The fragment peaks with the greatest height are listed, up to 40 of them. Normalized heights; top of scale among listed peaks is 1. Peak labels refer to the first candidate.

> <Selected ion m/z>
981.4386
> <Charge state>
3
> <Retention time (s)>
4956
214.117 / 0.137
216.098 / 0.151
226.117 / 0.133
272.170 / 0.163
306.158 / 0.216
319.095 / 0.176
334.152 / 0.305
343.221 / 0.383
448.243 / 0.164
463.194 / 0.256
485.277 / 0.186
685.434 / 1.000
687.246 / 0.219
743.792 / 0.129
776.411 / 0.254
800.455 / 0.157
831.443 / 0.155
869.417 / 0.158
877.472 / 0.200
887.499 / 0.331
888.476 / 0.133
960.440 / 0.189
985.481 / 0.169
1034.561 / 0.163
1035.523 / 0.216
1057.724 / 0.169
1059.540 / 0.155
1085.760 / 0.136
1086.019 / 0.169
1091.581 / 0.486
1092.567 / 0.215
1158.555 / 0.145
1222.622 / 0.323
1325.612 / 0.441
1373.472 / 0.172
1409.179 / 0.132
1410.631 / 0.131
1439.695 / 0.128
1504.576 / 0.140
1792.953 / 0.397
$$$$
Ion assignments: 685.43 y6 | 1091.58 y10 | 343.22 y6^2+ | 887.50 y8 | 1222.62 y11 | 776.41 y14^2+ | 687.25 b11-H2O^2+ | 319.10 b2 | 1034.56 y9 | 800.46 y7 | 743.79 b12-H2O^2+
Top hit: [+42.0106]-M[+15.9949]ESEEEQHMTTLLCMGFSDPATIRK
Posterior probability: 0.85
Next best: anything else, probability 0.15
Cleavages seen: 8 of 24; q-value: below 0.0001; Protein: Ubiquitin carboxyl-terminal hydrolase 24 (USP24, Q9UPU5); Order not fixed by the main ion series: M1-E2, S3-T11, L12-C14, P20-K25

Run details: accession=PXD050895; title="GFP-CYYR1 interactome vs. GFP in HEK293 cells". The specimen is from Homo sapiens. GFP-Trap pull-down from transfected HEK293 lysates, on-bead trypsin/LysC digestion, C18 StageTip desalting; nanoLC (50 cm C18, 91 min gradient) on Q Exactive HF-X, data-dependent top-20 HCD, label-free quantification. For digestion, trypsin was used. Fragmentation: HCD; instrument: Q Exactive HF-X.